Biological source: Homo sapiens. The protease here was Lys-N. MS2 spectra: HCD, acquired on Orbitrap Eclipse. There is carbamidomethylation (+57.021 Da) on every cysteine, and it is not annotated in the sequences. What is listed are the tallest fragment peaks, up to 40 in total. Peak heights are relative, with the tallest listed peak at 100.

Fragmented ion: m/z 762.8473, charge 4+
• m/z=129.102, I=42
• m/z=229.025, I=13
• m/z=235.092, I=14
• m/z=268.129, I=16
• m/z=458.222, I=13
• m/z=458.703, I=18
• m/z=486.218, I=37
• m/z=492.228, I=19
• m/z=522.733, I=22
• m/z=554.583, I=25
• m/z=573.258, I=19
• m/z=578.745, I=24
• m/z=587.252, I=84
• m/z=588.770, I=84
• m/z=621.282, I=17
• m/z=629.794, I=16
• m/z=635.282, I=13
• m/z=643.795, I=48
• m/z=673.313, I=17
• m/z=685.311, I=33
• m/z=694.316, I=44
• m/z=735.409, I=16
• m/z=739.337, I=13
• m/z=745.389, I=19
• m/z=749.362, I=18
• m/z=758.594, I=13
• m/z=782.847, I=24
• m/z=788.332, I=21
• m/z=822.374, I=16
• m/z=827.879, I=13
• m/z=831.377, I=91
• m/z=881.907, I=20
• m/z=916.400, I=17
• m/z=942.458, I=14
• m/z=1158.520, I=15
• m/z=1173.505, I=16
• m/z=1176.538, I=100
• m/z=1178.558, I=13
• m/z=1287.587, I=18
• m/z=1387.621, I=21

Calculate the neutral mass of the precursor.
A neutral mass of 3047.360 Da follows from (m/z − 1.00728) × 4.

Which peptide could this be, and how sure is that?
KMEFHDQQELTPSTAEPSDQKEKESE (very strong, 99%)

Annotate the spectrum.
1176.538 = y10 | 831.377 = y15^2+ | 588.770 = y10^2+ | 587.252 = b9^2+ | 643.795 = b10^2+ | 694.316 = b11^2+ | 486.218 = int PSTAE | 685.311 = b11-H2O^2+ | 554.583 = y15^3+ | 782.847 = y14^2+ | 578.745 = b9-NH3^2+ | 522.733 = b8^2+ | 1387.621 = b11 | 788.332 = b6 | 881.907 = y16^2+ | 492.228 = y4 | 749.362 = y6 | 458.703 = b7^2+ | 1287.587 = y11-H2O | 916.400 = b7 | 621.282 = y5 | 673.313 = b5 | 1173.505 = b9 | 822.374 = y15-H2O^2+ | 1158.520 = y10-H2O | 235.092 = y2 | 739.337 = y13^2+ | 827.879 = b14-H2O^2+ | 758.594 = p-NH3^4+ | 635.282 = b10-NH3^2+